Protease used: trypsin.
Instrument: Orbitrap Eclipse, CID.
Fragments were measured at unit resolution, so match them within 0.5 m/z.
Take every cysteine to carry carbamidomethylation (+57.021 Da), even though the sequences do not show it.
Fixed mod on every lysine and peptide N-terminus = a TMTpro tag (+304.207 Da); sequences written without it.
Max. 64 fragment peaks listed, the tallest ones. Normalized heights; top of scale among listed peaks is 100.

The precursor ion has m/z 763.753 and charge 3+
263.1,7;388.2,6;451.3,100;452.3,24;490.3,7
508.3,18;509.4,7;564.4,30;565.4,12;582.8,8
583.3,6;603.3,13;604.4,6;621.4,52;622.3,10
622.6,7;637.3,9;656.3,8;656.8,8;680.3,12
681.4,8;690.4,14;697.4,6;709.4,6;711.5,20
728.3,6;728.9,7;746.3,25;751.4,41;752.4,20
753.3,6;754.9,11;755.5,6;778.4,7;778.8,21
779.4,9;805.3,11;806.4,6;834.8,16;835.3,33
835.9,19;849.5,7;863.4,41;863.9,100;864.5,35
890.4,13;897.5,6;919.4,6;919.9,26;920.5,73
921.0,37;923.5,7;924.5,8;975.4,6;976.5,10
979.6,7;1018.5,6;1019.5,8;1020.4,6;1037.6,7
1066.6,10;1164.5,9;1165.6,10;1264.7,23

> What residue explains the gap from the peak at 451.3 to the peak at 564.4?
Difference 113.1, in line with leucine or isoleucine (L/I) (residue mass 113.1).

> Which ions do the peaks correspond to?
y1 +K 451.3 | y2 +L 564.4 | y3 +G 621.4 | y5 +DL 849.5 | y12 2+ 805.3 | b3 +DFI 680.3 | b4 +A 751.4 | b6 +PQ 976.5 | b8 +GM 1164.5 | b8 2+ 582.8 | b9 2+ +F 656.3 | b11 2+ +ED 778.8 | b12 2+ +L 835.3 | b13 2+ +G 863.9 | b14 2+ +L 920.5 | b7-H2O 2+ 508.3 | y1 iso1 452.3 | y2 iso1 565.4 | y3 iso1 622.3 | b4 iso1 752.4

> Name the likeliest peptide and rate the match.
DFIAPQGMFEDLGLK (secure)